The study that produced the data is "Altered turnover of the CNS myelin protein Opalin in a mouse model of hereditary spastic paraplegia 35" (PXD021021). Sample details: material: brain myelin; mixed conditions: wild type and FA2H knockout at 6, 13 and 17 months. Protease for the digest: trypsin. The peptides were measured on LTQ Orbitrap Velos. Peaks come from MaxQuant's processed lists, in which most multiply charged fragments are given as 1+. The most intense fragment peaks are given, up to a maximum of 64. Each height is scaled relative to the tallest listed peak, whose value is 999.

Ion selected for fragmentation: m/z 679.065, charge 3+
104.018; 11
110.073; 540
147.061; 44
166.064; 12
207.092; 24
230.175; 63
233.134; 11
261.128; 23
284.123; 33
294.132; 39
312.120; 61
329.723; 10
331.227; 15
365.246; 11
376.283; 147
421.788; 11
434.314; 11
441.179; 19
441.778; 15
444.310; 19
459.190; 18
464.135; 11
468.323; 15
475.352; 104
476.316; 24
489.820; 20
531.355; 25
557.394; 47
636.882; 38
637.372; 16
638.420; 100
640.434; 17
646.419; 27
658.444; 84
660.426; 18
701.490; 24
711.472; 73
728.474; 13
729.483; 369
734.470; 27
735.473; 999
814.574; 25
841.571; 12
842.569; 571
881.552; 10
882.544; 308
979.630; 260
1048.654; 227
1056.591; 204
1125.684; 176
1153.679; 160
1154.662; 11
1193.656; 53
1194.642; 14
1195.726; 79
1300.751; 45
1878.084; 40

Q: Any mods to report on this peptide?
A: Yes, a TMT 6/10/11-plex tag on the N-terminus, propionamide on C8 and a TMT 6/10/11-plex tag on K13.

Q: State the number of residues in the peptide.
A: Peptide length = 13 residues.

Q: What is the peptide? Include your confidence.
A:
1) [+229.1629]-TILTAIHC[+71.0371]FPYVK[+229.1629] | 99%

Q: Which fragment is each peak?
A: imm H at 110.073, tag ion at 230.175, int(PY-28) at 233.134, int(PY) at 261.128, int(HC[+71.0371]-28) at 284.123, int(HC[+71.0371]) at 312.120, b1 at 331.227, y1 at 376.283, y5(2+) at 441.778, b2 at 444.310, int(HC[+71.0371]F) at 459.190, y2 at 475.352, b3 at 557.394, y3 at 638.420, b4-18 at 640.434, b4 at 658.444, a5 at 701.490, b5-18 at 711.472, b5 at 729.483, y4 at 735.473, a6 at 814.574, b6 at 842.569, y5 at 882.544, b7 at 979.630, y6 at 1056.591, a8 at 1125.684, b8 at 1153.679, y7 at 1193.656, b9 at 1300.751

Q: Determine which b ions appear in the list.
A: b1, b2, b3, b4, b5, b6, b7, b8 and b9.